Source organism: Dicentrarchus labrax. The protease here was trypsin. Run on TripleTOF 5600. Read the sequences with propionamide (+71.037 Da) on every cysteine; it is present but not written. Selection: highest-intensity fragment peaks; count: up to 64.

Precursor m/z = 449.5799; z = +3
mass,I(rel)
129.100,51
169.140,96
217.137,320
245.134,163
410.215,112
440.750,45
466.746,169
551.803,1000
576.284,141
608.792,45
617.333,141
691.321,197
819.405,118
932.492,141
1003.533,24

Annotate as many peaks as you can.
576.284 y5, 691.321 y6, 819.405 y7, 410.215 y7²⁺, 932.492 y8, 466.746 y8²⁺, 551.803 y10²⁺, 617.333 y11²⁺, 245.134 b2, 217.137 a2

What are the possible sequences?
IMAVIKDWGTGR
Estimated probability: 99%

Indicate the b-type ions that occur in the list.
b2.